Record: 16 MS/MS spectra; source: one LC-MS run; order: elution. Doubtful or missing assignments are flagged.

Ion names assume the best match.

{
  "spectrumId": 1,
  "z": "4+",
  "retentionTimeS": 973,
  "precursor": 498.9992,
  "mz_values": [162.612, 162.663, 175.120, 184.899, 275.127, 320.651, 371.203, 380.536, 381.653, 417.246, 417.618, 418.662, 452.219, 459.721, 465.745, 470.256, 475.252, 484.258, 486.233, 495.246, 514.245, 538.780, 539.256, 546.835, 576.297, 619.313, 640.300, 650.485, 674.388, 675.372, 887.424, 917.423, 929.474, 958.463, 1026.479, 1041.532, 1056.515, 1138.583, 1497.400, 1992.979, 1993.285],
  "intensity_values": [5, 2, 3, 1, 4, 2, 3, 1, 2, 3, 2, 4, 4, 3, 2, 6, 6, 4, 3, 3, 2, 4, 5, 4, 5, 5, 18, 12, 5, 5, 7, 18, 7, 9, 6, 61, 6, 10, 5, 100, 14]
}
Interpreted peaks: 175.120 -> y1 +R; 417.246 -> y3 +IE; 674.388 -> y5 +KE; 470.256 -> y7(2+) +HQ; 538.780 -> y8(2+) +H; 619.313 -> y14(3+); 275.127 -> b2 +HH; 917.423 -> b7; 1992.979 -> precursor
Sequences that fit:
  HHREEIDHHQKEIER [90%]
Calculated mass: 1991.9674 Da
Protein: ATPase inhibitor, mitochondrial (LOC113117387, A0A6P6R7K2)
Residues: 74-88

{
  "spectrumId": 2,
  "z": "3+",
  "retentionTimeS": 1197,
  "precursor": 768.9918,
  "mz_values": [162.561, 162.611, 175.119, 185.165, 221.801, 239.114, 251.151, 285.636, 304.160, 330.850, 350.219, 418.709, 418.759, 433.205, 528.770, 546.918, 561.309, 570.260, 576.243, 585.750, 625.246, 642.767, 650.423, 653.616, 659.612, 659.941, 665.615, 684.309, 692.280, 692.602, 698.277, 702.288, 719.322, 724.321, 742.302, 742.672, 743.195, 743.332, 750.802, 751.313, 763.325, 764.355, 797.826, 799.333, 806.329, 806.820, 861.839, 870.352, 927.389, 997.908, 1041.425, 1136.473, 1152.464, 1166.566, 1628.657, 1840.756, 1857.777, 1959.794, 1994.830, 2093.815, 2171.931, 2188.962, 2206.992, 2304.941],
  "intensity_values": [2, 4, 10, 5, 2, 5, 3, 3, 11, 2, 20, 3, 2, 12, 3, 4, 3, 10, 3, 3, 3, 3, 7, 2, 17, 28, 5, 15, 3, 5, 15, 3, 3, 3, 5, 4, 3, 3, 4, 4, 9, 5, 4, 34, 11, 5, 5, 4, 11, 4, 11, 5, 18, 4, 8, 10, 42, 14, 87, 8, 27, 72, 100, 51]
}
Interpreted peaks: 175.119 -> y1 +R; 304.160 -> y2 +E; 433.205 -> y3 +E; 570.260 -> y4 +H; 285.636 -> y4(2+); 684.309 -> y5 +N; 799.333 -> y6 +D; 927.389 -> y7 +Q; 1041.425 -> y8 +N; 642.767 -> y10(2+) +DQ; 698.277 -> y16(3+); 350.219 -> b3 +VLH; 1136.473 -> b9; 1152.464 -> y9-17; 576.243 -> y9-18(2+); 750.802 -> y12-98(2+); 1628.657 -> y13-98; 1857.777 -> y15-98; 1994.830 -> y16-98; 997.908 -> y16-98(2+); 561.309 -> b5-18; 1166.566 -> b10-98; 185.165 -> a2; 763.325 -> precursor-17(3+); 239.114 -> internal HT; 251.151 -> internal LH
Sequences that fit:
  VLHTQQS(+79.97)FDQNQDNHEER [90%]
  VLHT(+79.97)QQSFDQNQDNHEER [10%]
Calculated mass: 2303.9557 Da

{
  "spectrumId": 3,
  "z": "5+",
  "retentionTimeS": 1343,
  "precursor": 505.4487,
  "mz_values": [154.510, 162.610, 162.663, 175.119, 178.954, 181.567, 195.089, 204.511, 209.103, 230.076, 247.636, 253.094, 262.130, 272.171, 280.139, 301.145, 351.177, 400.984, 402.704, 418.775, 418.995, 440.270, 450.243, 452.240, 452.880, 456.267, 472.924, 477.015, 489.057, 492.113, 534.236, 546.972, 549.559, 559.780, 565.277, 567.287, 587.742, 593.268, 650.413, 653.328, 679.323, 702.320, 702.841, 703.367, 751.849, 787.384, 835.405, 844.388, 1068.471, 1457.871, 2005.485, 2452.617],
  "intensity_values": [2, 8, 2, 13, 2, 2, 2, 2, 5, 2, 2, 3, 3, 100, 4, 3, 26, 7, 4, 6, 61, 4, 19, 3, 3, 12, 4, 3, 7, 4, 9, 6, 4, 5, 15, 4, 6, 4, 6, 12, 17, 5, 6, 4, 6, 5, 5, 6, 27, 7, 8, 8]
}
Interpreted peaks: 175.119 -> y1 +R; 272.171 -> y2 +P; 787.384 -> y13(2+); 209.103 -> b2 +HA; 280.139 -> b3 +A; 351.177 -> b4 +A; 450.243 -> b5 +V; 565.277 -> b6 +D; 679.323 -> b7 +N; 262.130 -> b3-18; 230.076 -> internal DN
Sequences that fit:
  HAAAVDNAVTRS(+79.97)PSIDSVHKDPR [50%]
  HAAAVDNAVTRSPSIDS(+79.97)VHKDPR [20%]
  HAAAVDNAVTRSPS(+79.97)IDSVHKDPR [15%]

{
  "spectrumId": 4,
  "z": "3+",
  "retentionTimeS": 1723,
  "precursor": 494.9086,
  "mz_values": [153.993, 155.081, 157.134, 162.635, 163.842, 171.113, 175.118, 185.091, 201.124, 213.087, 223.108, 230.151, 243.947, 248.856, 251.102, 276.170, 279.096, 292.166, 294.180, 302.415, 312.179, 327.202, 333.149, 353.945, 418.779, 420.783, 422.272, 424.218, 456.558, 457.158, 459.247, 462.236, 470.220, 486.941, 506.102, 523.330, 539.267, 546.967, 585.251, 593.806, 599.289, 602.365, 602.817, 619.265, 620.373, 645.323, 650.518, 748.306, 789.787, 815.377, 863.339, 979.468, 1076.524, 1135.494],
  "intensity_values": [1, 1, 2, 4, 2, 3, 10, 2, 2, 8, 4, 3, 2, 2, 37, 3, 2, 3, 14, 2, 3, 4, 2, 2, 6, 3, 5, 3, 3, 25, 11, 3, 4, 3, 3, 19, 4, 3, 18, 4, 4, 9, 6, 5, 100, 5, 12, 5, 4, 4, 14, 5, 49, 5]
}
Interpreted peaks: 294.180 -> y2 +FK; 422.272 -> y3 +K; 523.330 -> y4 +T; 620.373 -> y5 +P; 979.468 -> y8 +DED; 1076.524 -> y9 +P; 602.817 -> y10(2+) +K; 279.096 -> b2 +DY; 619.265 -> b5 +KPD; 748.306 -> b6 +E; 863.339 -> b7 +D; 276.170 -> y2-18; 602.365 -> y5-18; 424.218 -> y7-17(2+); 593.806 -> y10-18(2+); 251.102 -> a2; 185.091 -> internal PD-28; 213.087 -> internal PD; 230.151 -> internal TK; 292.166 -> internal YK; 327.202 -> internal PTK; 457.158 -> internal PDED; 470.220 -> internal KPDE
Sequences that fit:
  DYKPDEDPTKFK [99%]
Calculated mass: 1481.7038 Da
Protein: Phosphatidylinositol transfer protein alpha isoform (LOC113109875, A0A6P6Q7G9)
Residues: 152-163

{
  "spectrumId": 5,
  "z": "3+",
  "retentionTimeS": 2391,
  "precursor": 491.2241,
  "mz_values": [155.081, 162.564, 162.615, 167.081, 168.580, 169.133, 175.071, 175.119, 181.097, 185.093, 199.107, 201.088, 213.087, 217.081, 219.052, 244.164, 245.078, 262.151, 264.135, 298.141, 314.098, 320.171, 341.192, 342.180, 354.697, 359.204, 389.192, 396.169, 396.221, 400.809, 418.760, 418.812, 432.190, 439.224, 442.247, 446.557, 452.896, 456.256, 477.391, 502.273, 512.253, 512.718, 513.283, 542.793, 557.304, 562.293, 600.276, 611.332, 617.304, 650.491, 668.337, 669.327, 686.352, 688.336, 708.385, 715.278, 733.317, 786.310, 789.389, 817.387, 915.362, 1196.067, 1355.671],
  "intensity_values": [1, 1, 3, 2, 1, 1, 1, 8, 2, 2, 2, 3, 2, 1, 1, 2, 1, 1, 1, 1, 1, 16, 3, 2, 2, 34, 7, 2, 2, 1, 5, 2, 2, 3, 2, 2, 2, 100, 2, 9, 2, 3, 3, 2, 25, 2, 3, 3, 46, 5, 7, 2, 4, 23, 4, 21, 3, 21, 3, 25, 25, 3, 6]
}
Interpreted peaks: 175.119 -> y1 +R; 262.151 -> y2 +S; 359.204 -> y3 +P; 456.256 -> y4 +P; 557.304 -> y5 +T; 686.352 -> y6 +E; 320.171 -> b2 +RY; 715.278 -> b5 +S(+79.97)LD; 786.310 -> b6 +A; 915.362 -> b7 +E; 341.192 -> y3-18; 342.180 -> y3-17; 439.224 -> y4-17; 668.337 -> y6-18; 669.327 -> y6-17; 389.192 -> b3-98; 502.273 -> b4-98; 617.304 -> b5-98; 688.336 -> b6-98; 817.387 -> b7-98; 167.081 -> internal PS-18; 181.097 -> internal TP-18; 185.093 -> internal PS; 199.107 -> internal TP; 201.088 -> internal AE
Sequences that fit:
  RYS(+79.97)LDAETPPSR [99%]
Calculated mass: 1470.6504 Da
Protein: LOW QUALITY PROTEIN: protein bassoon (bsnb, A0A6P6QFA5)
Residues: 1416-1427

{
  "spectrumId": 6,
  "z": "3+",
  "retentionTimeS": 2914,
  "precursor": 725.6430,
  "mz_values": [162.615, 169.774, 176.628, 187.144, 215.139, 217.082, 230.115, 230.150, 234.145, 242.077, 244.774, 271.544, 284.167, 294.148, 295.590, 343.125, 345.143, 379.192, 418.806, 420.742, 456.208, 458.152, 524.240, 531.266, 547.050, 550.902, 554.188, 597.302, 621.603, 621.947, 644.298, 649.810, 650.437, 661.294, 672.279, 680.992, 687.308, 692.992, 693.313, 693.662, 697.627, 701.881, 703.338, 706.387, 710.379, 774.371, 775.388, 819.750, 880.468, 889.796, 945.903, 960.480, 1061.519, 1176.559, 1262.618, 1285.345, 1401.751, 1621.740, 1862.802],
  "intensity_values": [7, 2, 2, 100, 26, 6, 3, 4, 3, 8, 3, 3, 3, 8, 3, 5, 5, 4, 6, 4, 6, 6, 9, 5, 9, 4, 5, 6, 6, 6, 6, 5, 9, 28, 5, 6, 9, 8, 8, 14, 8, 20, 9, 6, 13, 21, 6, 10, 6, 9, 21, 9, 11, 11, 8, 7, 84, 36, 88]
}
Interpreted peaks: 294.148 -> y2 +M(+15.99)K; 524.240 -> y4 +TE; 661.294 -> y5 +H; 774.371 -> y6 +I; 960.480 -> y8 +SV; 1061.519 -> y9 +T; 531.266 -> y9(2+); 1176.559 -> y10 +D; 703.338 -> y12(2+) +TQ; 1621.740 -> y14 +TD; 215.139 -> b2 +TL; 554.188 -> b5 +S(+79.97)GD; 230.150 -> y2-64; 597.302 -> y5-64; 710.379 -> y6-64; 644.298 -> y11-17(2+); 1862.802 -> y17-98; 456.208 -> b5-98; 672.279 -> b7-98; 187.144 -> a2; 692.992 -> precursor-98(3+); 217.082 -> internal DT; 230.115 -> internal TQ; 345.143 -> internal DTQ
Sequences that fit:
  TLS(+79.97)GDTDTQDTSVIHTEM(+15.99)K [90%]
  TLSGDT(+79.97)DTQDTSVIHTEM(+15.99)K [5%]
Calculated mass: 2173.9086 Da

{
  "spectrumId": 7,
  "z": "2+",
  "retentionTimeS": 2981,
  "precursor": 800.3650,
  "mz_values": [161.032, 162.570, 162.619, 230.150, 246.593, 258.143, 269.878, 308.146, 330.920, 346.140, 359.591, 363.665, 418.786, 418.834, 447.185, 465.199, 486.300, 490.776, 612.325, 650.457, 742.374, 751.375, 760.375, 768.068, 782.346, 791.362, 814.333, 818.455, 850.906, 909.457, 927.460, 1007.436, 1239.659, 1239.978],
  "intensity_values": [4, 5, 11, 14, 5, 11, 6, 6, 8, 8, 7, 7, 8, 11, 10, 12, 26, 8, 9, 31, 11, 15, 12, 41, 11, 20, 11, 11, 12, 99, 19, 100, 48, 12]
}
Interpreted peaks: 486.300 -> y4; 1007.436 -> y8; 465.199 -> b4; 909.457 -> y8-98; 346.140 -> b3-18; 447.185 -> b4-18; 751.375 -> precursor-98(2+); 791.362 -> precursor-18(2+); 230.150 -> internal TK
Sequences that fit:
  ESFTKPPC(+57.02)S(+79.97)PTLR [90%]
Calculated mass: 1598.7164 Da
Protein: Protein phosphatase 1 regulatory subunit 3E (LOC113061797, A0A6P6LRA4)
Residues: 70-82

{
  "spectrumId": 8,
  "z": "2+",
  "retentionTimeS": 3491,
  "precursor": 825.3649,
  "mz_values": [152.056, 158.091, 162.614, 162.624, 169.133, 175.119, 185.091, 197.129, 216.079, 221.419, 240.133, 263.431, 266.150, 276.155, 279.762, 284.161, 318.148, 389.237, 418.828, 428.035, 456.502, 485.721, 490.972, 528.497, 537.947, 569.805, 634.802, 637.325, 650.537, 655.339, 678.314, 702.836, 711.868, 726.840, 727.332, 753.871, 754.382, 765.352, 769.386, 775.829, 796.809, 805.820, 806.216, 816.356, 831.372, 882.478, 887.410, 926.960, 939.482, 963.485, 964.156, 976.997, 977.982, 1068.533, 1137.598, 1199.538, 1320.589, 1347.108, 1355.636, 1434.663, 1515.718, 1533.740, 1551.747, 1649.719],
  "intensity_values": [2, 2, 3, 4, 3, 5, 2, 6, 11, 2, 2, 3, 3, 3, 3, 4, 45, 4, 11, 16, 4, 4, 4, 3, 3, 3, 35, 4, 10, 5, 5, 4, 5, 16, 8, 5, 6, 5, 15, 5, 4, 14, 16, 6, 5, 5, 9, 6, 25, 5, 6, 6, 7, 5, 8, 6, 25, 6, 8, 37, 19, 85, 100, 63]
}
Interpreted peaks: 276.155 -> y2 +EK; 389.237 -> y3 +L; 655.339 -> y5 +HE; 769.386 -> y6 +N; 882.478 -> y7 +I; 939.482 -> y8 +G; 1068.533 -> y9 +E; 775.829 -> y13(2+); 197.129 -> b2 +VP; 284.161 -> b3 +S; 637.325 -> y5-18; 634.802 -> y11-98(2+); 1355.636 -> y12-98; 678.314 -> y12-98(2+); 726.840 -> y13-98(2+); 266.150 -> b3-18; 169.133 -> a2; 816.356 -> precursor-18(2+); 1649.719 -> precursor
Sequences that fit:
  VPSS(+79.97)MEGINHELEK [95%]
Calculated mass: 1648.7168 Da

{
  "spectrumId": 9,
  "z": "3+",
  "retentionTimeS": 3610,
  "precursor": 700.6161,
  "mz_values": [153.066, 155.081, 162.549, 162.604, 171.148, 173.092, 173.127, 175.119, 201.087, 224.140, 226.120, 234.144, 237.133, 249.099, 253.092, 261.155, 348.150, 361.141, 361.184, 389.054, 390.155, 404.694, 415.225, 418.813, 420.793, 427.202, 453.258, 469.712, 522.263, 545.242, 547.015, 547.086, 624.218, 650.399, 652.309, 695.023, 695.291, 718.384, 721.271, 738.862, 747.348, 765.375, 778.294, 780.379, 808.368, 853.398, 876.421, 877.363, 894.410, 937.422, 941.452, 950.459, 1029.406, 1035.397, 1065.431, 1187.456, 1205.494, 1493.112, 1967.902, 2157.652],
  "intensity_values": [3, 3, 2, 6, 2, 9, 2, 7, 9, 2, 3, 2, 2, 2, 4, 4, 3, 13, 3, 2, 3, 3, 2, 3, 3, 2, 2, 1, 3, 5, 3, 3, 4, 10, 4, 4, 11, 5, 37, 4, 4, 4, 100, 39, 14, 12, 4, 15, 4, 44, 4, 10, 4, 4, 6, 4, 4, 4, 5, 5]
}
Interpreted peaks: 175.119 -> y1 +R; 624.218 -> y4 +C(+57.02)C(+57.02)E; 721.271 -> y5 +P; 361.141 -> y5(2+); 778.294 -> y6 +G; 877.363 -> y7 +V; 1065.431 -> y9 +ST; 1035.397 -> b8; 695.291 -> b6-98; 348.150 -> b6-98(2+); 808.368 -> b7-98; 404.694 -> b7-98(2+); 937.422 -> b8-98; 155.081 -> internal GP
Sequences that fit:
  HC(+57.02)SQLS(+79.97)LESTVGPC(+57.02)C(+57.02)ER [70%]
  HC(+57.02)S(+79.97)QLSLESTVGPC(+57.02)C(+57.02)ER [30%]

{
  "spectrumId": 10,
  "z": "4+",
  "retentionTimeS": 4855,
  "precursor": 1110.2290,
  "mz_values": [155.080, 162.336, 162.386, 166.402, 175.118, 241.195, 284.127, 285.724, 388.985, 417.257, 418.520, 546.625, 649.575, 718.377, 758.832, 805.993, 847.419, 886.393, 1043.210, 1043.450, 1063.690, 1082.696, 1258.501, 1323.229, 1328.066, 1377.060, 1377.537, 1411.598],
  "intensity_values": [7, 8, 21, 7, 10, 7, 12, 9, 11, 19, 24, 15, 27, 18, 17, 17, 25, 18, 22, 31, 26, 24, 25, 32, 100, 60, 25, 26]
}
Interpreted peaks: 175.118 -> y1 +R; 417.257 -> y4 +GGK; 718.377 -> y7 +TAE; 847.419 -> y8 +E; 1258.501 -> y11 +S(+79.97)ED; 1377.060 -> y24(2+); 1328.066 -> y24-98(2+)
Sequences that fit:
  LGPGEQYEIHSGTTNTPSVIVHVC(+57.02)EDDEDS(+79.97)EDETAEGGKR [40%]
  LGPGEQYEIHSGTTNTPS(+79.97)VIVHVC(+57.02)EDDEDSEDETAEGGKR [15%]

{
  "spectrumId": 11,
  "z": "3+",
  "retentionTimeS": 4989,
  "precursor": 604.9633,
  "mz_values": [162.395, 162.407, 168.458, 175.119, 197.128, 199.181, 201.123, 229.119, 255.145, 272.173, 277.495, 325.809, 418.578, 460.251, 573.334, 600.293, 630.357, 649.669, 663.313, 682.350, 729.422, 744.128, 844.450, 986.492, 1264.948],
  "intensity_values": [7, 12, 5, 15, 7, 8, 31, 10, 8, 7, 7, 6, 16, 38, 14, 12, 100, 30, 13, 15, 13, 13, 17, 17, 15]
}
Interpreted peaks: 175.119 -> y1 +R; 272.173 -> y2 +P; 460.251 -> y4 +ST; 573.334 -> y5 +L; 630.357 -> y6 +G; 729.422 -> y7 +V; 844.450 -> y8 +D; 255.145 -> y2-17; 201.123 -> internal LS; 229.119 -> internal LD
Sequences that fit:
  S(+79.97)ASKDTSVLDVGLSTPR [30%]
  SASKDTS(+79.97)VLDVGLSTPR [25%]
  SAS(+79.97)KDTSVLDVGLSTPR [20%]
  SASKDT(+79.97)SVLDVGLSTPR [10%]

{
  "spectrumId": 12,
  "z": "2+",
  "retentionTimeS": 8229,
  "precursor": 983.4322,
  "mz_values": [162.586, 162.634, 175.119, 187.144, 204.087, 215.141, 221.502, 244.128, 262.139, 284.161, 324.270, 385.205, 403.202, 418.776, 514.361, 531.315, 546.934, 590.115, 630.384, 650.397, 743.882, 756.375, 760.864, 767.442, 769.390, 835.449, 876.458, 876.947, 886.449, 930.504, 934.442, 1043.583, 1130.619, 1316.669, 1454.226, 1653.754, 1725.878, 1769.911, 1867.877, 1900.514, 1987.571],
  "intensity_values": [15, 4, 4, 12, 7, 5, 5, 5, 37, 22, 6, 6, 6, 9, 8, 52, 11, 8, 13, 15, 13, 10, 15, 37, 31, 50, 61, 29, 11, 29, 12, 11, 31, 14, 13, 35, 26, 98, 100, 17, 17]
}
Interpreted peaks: 262.139 -> y2 +DK; 531.315 -> y5 +LGV; 630.384 -> y6 +V; 767.442 -> y7 +H; 930.504 -> y8 +Y; 1043.583 -> y9 +L; 1130.619 -> y10 +S; 1316.669 -> y12 +GE; 215.141 -> b2 +TL; 244.128 -> y2-18; 743.882 -> y14-98(2+); 1653.754 -> y15-98; 284.161 -> b3-98; 385.205 -> b4-98; 187.144 -> a2; 934.442 -> precursor-98(2+)
Sequences that fit:
  TLS(+79.97)TS(+79.97)GESLYHVLGVDK [85%]
  TLS(+79.97)T(+79.97)SGESLYHVLGVDK [10%]
Calculated mass: 1964.8534 Da
Protein: DnaJ homolog subfamily C member 5 (LOC113076448, A0A6P6N773)
Residues: 9-25

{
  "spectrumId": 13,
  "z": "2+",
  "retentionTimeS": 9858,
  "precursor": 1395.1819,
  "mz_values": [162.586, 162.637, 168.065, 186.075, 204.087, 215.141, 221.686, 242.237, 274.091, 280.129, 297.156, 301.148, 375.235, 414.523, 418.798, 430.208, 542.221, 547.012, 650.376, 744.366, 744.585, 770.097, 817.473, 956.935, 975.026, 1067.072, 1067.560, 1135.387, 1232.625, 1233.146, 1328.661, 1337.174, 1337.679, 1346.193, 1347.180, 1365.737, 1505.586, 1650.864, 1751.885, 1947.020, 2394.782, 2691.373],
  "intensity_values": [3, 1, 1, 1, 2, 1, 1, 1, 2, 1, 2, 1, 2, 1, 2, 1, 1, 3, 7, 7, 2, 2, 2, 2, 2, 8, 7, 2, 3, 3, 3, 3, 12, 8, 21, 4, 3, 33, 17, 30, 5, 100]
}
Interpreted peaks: 375.235 -> y3 +SLR; 817.473 -> y7; 1365.737 -> y12; 1650.864 -> y15 +PTS; 1751.885 -> y16 +T; 1067.072 -> y20(2+); 1232.625 -> y23-98(2+); 297.156 -> b3-98; 744.366 -> b7-98; 1346.193 -> precursor-98(2+)
Sequences that fit:
  NIS(+79.97)FDGKPVTPTSWTGGFSEILSLR [90%]
Calculated mass: 2788.3473 Da

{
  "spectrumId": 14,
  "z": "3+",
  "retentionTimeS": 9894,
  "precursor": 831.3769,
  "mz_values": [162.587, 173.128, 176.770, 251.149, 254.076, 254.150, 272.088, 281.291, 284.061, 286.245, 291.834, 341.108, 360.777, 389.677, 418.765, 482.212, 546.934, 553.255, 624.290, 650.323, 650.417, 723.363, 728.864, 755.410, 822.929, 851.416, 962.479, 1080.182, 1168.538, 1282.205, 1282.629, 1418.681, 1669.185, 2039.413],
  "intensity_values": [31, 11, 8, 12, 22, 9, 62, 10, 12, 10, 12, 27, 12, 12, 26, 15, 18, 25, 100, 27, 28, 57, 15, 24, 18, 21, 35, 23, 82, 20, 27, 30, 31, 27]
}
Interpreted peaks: 482.212 -> y3 +FC(+57.02)R; 553.255 -> y4 +A; 624.290 -> y5 +A; 723.363 -> y6 +V; 851.416 -> y7 +Q; 1168.538 -> y10 +STE; 1418.681 -> y12 +HL; 822.929 -> y14(2+) +LL; 272.088 -> b3-98; 251.149 -> internal LH
Sequences that fit:
  SS(+79.97)DSIYDLLHLSTEQVAAFC(+57.02)R [30%]
  S(+79.97)SDSIYDLLHLSTEQVAAFC(+57.02)R [30%]
  SSDS(+79.97)IYDLLHLSTEQVAAFC(+57.02)R [20%]
  SSDSIY(+79.97)DLLHLSTEQVAAFC(+57.02)R [5%]
Protein: T-lymphoma invasion and metastasis-inducing protein 1 isoform X2 (LOC113114726, A0A6P6QYG2)
Residues: 13-33

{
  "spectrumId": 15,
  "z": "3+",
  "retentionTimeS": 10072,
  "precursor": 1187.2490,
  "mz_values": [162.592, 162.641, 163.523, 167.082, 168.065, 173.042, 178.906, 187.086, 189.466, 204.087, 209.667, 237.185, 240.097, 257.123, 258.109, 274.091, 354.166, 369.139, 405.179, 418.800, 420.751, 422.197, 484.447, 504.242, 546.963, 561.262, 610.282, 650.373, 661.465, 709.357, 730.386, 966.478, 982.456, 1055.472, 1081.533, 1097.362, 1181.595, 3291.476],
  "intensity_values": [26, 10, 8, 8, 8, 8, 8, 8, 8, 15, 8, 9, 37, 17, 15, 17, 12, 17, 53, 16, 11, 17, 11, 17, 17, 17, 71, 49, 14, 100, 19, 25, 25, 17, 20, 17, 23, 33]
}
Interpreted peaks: 504.242 -> y4; 354.166 -> b3 +(-17.03)-QLE; 610.282 -> b5 +QQ; 709.357 -> b6 +V; 1081.533 -> b9 +MQL; 187.086 -> y3-17(2+)
Sequences that fit:
  (-17.03)-QLEQQVMQLLEASQHDQLQEQVQDLLNENK [60%]

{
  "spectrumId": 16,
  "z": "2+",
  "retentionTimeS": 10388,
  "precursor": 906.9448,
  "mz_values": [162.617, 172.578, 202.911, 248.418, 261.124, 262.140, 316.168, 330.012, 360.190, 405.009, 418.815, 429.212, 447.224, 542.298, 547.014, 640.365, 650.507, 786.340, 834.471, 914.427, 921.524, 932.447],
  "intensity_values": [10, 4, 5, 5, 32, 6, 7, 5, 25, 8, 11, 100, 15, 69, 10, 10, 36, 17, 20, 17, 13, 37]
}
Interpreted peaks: 262.140 -> y2 +DK; 932.447 -> y8; 261.124 -> b2 +(+42.01)-AF; 360.190 -> b3 +V; 447.224 -> b4 +S; 640.365 -> y6-98; 834.471 -> y8-98; 914.427 -> y8-18; 429.212 -> b4-18; 542.298 -> b5-18
Sequences that fit:
  (+42.01)-AFVSLFSSPPS(+79.97)PVLDK [90%]
Calculated mass: 1811.8747 Da

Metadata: Sample origin: Carassius carassius. Recorded for this sample: material: brain; extract: phosphopeptides (TiO2 enrichment). Enzyme used for proteolysis: trypsin. Source instrument: Q Exactive.